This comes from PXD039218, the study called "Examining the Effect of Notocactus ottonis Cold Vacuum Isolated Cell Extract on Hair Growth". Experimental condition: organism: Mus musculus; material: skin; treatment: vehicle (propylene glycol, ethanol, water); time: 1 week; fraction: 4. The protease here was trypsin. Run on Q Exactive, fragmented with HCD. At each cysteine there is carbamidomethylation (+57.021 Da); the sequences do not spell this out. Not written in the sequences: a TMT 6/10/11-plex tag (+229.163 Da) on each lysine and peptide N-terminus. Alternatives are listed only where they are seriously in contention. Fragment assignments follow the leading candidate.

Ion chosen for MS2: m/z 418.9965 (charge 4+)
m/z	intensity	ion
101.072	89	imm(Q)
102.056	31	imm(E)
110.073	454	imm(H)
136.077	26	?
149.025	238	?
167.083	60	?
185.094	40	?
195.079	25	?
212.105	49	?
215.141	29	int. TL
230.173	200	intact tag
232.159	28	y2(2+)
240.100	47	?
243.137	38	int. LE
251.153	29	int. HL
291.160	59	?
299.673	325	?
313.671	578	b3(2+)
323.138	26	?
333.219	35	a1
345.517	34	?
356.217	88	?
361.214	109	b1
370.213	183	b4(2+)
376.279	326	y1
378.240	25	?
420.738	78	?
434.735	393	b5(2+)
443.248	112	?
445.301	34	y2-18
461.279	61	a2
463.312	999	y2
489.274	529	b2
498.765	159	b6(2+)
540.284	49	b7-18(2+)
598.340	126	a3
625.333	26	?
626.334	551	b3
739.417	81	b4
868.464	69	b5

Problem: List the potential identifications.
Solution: MQHLEQTLSK - almost certain, 99%

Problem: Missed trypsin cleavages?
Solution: Missed sites: 0.

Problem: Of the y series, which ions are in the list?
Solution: y1 and y2.

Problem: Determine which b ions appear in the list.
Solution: b1, b2, b3, b4, b5 and b6.

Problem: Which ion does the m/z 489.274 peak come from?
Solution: The ion b2 gives the peak at m/z 489.274; it corresponds to the first 2 residues (MQ), charge 1+.